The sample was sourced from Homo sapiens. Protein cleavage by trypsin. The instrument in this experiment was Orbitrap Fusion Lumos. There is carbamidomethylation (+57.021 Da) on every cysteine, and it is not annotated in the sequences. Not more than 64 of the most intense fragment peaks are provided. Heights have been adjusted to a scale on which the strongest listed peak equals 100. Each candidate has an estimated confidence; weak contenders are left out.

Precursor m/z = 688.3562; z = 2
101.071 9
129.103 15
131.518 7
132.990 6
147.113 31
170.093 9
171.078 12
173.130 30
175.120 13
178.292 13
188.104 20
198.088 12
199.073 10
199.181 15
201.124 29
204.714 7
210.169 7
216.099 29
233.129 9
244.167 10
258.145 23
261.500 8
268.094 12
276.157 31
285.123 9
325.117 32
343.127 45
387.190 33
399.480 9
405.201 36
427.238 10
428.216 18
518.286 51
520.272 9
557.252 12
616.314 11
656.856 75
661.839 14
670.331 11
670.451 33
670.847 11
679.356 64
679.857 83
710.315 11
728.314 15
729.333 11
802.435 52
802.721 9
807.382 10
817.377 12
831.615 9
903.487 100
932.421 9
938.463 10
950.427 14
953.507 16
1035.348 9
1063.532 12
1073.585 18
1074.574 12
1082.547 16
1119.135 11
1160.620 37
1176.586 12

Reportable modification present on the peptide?
No.

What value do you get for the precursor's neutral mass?
The calculation (m/z − 1.00728) × 2 returns 1374.698 Da.

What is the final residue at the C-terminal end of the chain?
Lysine, K.

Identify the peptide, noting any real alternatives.
QSSGLTNGIIEEK
ID confidence: very high, 99%

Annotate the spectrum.
903.49 → y8
679.86 → precursor-H2O 2+ M+1
679.36 → precursor-H2O 2+
802.44 → y7
518.29 → y4
343.13 → b4-NH3
1160.62 → y11
405.20 → y3
387.19 → y3-H2O
147.11 → y1
276.16 → y2
216.10 → b2
258.15 → y2-H2O
188.10 → a2
1073.59 → y10
953.51 → b10-H2O
1082.55 → b11-H2O
129.10 → y1-H2O
557.25 → b6-NH3
198.09 → b2-H2O
199.07 → b2-NH3
285.12 → b3-H2O
101.07 → a1

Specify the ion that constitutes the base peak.
m/z 903.487 is due to y8, that is, the last 8 residues (TNGIIEEK), charge 1+.

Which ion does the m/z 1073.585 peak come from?
Ion: y10. m/z: 1073.585. Corresponds to the last 10 residues (GLTNGIIEEK), charge 1+.